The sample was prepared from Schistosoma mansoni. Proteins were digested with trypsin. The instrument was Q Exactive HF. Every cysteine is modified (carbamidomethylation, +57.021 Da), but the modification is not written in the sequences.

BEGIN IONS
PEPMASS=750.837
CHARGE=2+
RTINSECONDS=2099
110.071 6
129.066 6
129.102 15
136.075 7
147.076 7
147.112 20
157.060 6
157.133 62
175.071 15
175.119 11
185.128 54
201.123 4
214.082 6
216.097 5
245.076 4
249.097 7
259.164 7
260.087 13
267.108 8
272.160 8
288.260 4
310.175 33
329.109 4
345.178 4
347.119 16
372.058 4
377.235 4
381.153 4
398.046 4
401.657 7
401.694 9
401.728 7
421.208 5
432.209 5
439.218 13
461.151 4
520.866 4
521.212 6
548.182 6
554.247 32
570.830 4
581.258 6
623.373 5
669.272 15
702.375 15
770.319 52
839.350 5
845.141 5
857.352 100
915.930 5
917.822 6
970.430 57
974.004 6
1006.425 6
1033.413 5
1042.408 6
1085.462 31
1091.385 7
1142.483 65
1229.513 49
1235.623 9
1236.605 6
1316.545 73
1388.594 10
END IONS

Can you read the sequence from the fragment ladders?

Precursor record: m/z 750.837 | charge 2+ | neutral mass 1499.659 Da.

Here is the y series, read from the C-terminus and starting from water plus a proton (19.018):
y1 147.112: +128.094 = K
y2 310.175: +163.063 = Y
y3 439.218: +129.043 = E
y4 554.247: +115.029 = D
y5 669.272: +115.025 = D
y6 770.319: +101.047 = T
y7 857.352: +87.033 = S
y8 970.430: +113.078 = L/I
y9 1085.462: +115.032 = D
y10 1142.483: +57.021 = G
y11 1229.513: +87.030 = S
y12 1316.545: +87.032 = S
Gap between the last y ion and the whole peptide (MH+): 184.12 = a gap that may be A + L/I (this step gives no order)

Start at 1.007 (a proton) and follow the b series from the N-terminus:
b2 185.128: +184.121 = a gap that may be A + L/I (this step gives no order)
b3 272.160: +87.032 = S

Reading, N- to C-terminus: {184.121}SSGDLSTDDEYK (unresolved stretches are given as masses). Read L as L or I.

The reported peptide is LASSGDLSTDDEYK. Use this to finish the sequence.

LA accounts for the 184.121 gap (calc. 184.121).
Whole peptide: calculated 1499.663 Da, measured 1499.659.

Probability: 0.99
Peaks accounted for: [(147.112, "y1"), (310.175, "y2"), (439.218, "y3"), (554.247, "y4"), (669.272, "y5"), (770.319, "y6"), (857.352, "y7"), (970.430, "y8"), (1085.462, "y9"), (1142.483, "y10"), (1229.513, "y11"), (1316.545, "y12"), (185.128, "b2"), (272.160, "b3"), (129.102, "y1-H2O"), (421.208, "y3-H2O"), (157.133, "a2"), (147.076, "internal SS-CO"), (157.060, "internal SS-H2O"), (175.071, "internal SS"), (201.123, "internal LS"), (245.076, "internal DE"), (260.087, "internal SGD"), (347.119, "internal SSGD"), (461.151, "internal TDDE"), (136.075, "imm. Y")]